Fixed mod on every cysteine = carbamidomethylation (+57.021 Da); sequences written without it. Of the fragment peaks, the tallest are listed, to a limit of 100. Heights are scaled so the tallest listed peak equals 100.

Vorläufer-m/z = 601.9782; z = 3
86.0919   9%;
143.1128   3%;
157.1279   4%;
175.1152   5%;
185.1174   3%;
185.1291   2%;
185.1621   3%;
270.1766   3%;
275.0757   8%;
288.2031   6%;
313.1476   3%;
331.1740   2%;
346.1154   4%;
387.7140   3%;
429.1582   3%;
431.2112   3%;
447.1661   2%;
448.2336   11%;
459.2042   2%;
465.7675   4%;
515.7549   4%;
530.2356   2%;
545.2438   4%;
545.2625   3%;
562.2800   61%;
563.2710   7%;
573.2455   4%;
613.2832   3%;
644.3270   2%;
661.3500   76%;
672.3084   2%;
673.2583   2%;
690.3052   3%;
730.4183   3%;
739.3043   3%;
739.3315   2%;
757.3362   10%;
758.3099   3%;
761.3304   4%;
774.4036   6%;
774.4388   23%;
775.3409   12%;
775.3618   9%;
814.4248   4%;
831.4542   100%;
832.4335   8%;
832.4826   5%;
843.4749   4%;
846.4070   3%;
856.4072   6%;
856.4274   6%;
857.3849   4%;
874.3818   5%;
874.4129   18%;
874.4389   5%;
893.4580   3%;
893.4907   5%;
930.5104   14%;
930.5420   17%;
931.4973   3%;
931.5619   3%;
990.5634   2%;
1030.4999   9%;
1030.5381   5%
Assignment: AINCATSGVVGLVNCLR
Assignment confidence: firm, 99%
Chemical formula: C74H130N24O24S2
Precursor mass error: -0.2 ppm
Cleavages seen: 11 of 16
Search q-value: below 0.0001
Protein: Fatty acid synthase (FASN, P49327)
Position in protein: 1445-1461
Order not shown by the fragments: A1-I2, N3-C4, T6-G8, L16-R17
Interpreted peaks: b2 (185.1291), y2 (288.2031), y5++ (331.1740), y6++ (387.7140), y3-NH3 (431.2112), internal NCAT (447.1661), y3 (448.2336), b4 (459.2042), y8++ (465.7675), b5 (530.2356), y4-NH3 (545.2438), y4 (562.2800), b6-H2O (613.2832), y5-NH3 (644.3270), y5 (661.3500), b8-H2O (757.3362), b8-NH3 (758.3099), y6 (774.4388), b8 (775.3409), y7-NH3 (814.4248), y7 (831.4542), b9-H2O (856.4072), b9-NH3 (857.3849), b9 (874.4129), y8 (930.5104), b11 (1030.4999)

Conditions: Source organism: Homo sapiens. Deep proteome profiling of a human induced pluripotent stem cell line by single-shot LC-MS/MS on a two-meter monolithic silica C18 capillary column without prefractionation. there are no experimental groups. Sample details: strain: 414C2 induced pluripotent stem cell line; material: cells. Digested with trypsin. Acquired on TripleTOF 5600.